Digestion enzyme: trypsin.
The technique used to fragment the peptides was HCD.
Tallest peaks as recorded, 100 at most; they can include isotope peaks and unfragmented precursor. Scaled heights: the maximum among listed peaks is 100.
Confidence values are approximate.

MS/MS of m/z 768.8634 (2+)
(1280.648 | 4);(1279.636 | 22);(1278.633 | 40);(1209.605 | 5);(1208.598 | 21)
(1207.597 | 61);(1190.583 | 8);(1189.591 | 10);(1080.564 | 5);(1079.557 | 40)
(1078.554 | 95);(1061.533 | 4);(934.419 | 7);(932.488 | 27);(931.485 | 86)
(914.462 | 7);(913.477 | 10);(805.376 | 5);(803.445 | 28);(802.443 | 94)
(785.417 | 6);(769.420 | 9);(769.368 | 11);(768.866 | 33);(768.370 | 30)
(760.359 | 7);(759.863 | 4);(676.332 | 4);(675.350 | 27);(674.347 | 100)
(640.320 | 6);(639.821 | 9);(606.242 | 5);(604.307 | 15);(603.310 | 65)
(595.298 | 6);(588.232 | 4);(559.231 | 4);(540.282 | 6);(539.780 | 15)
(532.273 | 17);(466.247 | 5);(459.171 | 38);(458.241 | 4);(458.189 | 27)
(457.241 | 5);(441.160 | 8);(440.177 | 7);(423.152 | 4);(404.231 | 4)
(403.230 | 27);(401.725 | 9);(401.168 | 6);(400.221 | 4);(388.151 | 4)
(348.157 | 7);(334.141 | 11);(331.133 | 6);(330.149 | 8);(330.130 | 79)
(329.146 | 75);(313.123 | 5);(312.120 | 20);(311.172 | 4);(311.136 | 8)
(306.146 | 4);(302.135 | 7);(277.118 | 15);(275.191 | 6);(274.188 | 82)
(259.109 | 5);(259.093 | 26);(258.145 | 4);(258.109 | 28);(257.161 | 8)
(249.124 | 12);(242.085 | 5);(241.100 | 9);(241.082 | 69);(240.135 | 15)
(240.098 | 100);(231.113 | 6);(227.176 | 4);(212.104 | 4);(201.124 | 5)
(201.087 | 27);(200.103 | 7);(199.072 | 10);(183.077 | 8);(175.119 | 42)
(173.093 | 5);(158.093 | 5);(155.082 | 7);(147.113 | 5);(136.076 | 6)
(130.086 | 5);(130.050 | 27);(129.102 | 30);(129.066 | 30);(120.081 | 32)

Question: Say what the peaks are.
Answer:
175.119,y1 +R
274.188,y2 +V
403.230,y3 +E
532.273,y4 +E
603.310,y5 +A
674.347,y6 +A
802.443,y7 +K
401.725,y7^2+
931.485,y8 +E
466.247,y8^2+
1078.554,y9 +F
539.780,y9^2+
1207.597,y10 +E
1278.633,y11 +A
639.821,y11^2+
934.419,b8
158.093,y1-NH3
257.161,y2-NH3
785.417,y7-NH3
913.477,y8-H2O
914.462,y8-NH3
457.241,y8-H2O^2+
1061.533,y9-NH3
1189.591,y10-H2O
595.298,y10-H2O^2+
759.863,precursor-H2O^2+
760.359,precursor-NH3^2+
768.866,precursor^2+
173.093,AE-CO internal
183.077,AE-H2O internal
200.103,QA internal
201.087,AE internal
240.135,EK-H2O internal
241.082,EE-H2O internal
249.124,EF-CO internal
258.145,EK internal
259.093,EE internal
259.109,EF-H2O internal
277.118,EF internal
311.136,QAE-H2O internal
312.120,AEE-H2O internal
329.146,QAE internal
330.130,AEE internal
348.157,AEF internal
400.221,EKAA internal
401.168,AAEE internal
120.081,immonium F
242.085,EE-H2O internal iso1
275.191,y2 iso1
313.123,AEE-H2O internal iso1
330.149,QAE internal iso1
331.133,AEE internal iso1
404.231,y3 iso1
540.282,y9^2+ iso1
640.320,y11^2+ iso1
675.350,y6 iso1
769.368,precursor^2+ iso1
803.445,y7 iso1
932.488,y8 iso1
1079.557,y9 iso1
1080.564,y9 iso2
1208.598,y10 iso1
1209.605,y10 iso2
1279.636,y11 iso1
1280.648,y11 iso2

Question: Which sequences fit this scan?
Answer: (+43.01)-SQAEFEKAAEEVR, probability 90%

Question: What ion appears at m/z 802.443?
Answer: Assignment for m/z 802.443: y7, i.e. the last 7 residues (KAAEEVR), charge 1+.

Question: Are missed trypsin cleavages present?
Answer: 1, C-terminal to K7.

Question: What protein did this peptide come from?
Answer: Acyl-CoA-binding protein (DBI, P07108), residues 2 to 14.